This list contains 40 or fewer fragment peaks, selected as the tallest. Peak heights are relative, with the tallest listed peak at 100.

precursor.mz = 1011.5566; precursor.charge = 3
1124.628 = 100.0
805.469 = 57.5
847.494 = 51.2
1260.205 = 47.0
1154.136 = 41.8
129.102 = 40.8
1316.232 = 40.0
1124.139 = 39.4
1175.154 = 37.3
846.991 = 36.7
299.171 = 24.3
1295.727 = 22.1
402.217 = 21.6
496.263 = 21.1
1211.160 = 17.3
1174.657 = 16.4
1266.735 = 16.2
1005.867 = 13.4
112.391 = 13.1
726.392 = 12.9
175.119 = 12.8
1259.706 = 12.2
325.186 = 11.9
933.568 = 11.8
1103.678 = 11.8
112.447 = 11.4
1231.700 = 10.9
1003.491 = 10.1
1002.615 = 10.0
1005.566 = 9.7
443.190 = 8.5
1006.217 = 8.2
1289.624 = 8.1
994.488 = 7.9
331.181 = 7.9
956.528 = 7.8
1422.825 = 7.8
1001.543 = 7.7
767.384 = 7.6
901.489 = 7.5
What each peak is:
mz,ion
175.12,y1
325.19,int(PIN)
331.18,b3
402.22,b4
496.26,y4
726.39,b7
805.47,y7
933.57,y8
1103.68,y10
1154.14,y21++
1211.16,y22++
1260.21,b24-H2O++
1266.74,y11
1316.23,y24++
1422.83,y13
Candidates, best first:
1) MKAAPINPADINFVQGVYGLKPVLPHSR	90%
Modified residues: none; Chemical formula: C139H222N38O36S; Intensity explained: 39%; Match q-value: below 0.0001; Residues the ladder does not order: M1-A3, P5-I6, P8-Q15, G16-V17, G19-L20, P22-L24, P25-S27

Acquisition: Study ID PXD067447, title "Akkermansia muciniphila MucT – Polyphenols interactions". The sample comes from Akkermansia muciniphila ATCC BAA-835. Recorded for this sample: strain: MucT (ATCC BAA-835); material: cells; medium: basal medium; treatment: vehicle control; time: 12 h. The enzyme used for digestion was trypsin. The mass spectrometer used was Orbitrap Exploris 480, with HCD as the fragmentation method.